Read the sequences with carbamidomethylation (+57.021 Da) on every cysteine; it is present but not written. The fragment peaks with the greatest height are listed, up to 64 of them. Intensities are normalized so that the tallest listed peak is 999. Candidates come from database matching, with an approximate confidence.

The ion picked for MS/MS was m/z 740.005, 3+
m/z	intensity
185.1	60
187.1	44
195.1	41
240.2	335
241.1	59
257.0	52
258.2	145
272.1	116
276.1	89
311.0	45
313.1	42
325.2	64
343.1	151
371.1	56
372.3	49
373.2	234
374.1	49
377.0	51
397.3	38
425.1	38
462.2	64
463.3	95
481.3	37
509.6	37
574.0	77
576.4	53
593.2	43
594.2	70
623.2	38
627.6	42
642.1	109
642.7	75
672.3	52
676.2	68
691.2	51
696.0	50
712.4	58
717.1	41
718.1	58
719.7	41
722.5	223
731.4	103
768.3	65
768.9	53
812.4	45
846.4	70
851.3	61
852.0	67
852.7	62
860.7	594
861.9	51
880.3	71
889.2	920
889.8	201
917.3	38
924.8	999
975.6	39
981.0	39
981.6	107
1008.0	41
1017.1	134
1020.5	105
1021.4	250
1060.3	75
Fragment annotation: 276.1 is y2; 373.2 is y3; 846.4 is y7; 975.6 is y8; 860.7 is y15^2+; 889.2 is y16^2+; 924.8 is y17^2+; 981.0 is y18^2+; 187.1 is b2; 258.2 is b3; 371.1 is b4; 240.2 is b3-H2O; 481.3 is b6-H2O; 343.1 is a4; 374.1 is y3 13C
Candidates:
1. VSALAGPSSDDENEEESKPEK (confidence 0.99)
Monoisotopic mass: 2216.9921 Da; Bonds covered: 9 of 20; Observed mass: 2216.993 Da; Order not shown by the fragments: V1-S2, P7-N13, E15-K18, E20-K21

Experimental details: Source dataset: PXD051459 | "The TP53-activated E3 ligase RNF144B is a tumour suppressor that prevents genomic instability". Species: Mus musculus. The study asks which proteins the TP53 target E3 ubiquitin ligase RNF144B controls during suppression of transformation. Oncogene-expressing (E1A and HRas G12V) mouse embryonic fibroblasts carrying a control shRNA against Renilla luciferase or an shRNA against Rnf144b were compared by label-free steady-state proteomics in three biological replicates each. Experimental condition: material: oncogene-expressing (E1A, HRas G12V) mouse embryonic fibroblasts; genotype: Rnf144b knockdown (shRNA); medium: DMEM with 10% FBS. Peptides were produced with trypsin as the protease. Instrument used: Orbitrap Eclipse. Fragmentation used: HCD. Fragment m/z values are accurate only to about 0.5.